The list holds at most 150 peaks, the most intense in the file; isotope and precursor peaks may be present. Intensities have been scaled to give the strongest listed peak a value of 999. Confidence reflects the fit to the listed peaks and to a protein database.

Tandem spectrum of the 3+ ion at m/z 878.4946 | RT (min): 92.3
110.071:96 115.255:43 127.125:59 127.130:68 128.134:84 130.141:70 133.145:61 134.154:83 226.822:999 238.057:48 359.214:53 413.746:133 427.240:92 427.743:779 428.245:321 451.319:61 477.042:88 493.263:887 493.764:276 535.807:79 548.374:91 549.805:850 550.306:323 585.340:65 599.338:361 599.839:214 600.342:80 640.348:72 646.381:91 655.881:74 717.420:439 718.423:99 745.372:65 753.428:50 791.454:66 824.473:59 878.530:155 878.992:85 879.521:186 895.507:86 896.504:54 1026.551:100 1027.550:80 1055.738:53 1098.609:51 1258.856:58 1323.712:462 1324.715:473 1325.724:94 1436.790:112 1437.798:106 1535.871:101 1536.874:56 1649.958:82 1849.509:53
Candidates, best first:
#1 (tmtpro)-NNIAHMLVLPSLMAAIVTQHR (prob. 0.99)
PTMs: a TMTpro tag on the N-terminus | Intensity explained: 74% | Cleavages seen: 12 of 20 | Stretches of unproven order: N1-I3, P10-L12, V17-R21
Peak labels:
mz,ion
110.071,H immonium
127.125,reporter
127.130,reporter
128.134,reporter
130.141,reporter
133.145,reporter
134.154,reporter
427.743,b5^2
428.245,b5^2 isotope
493.263,b6^2
493.764,b6^2 isotope
549.805,b7^2
550.306,b7^2 isotope
599.338,b8^2
599.839,b8^2 isotope
600.342,b8^2 2nd isotope
640.348,y5
646.381,b3
655.881,b9^2
717.420,b4
718.423,b4 isotope
753.428,y6
824.473,y7
895.507,y8
896.504,y8 isotope
1026.551,y9
1027.550,y9 isotope
1098.609,b7
1323.712,y12
1324.715,y12 isotope
1325.724,y12 2nd isotope
1436.790,y13
1437.798,y13 isotope
1535.871,y14
1536.874,y14 isotope

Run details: The digestion used trypsin. Mass spectrometer used: Orbitrap Fusion Lumos.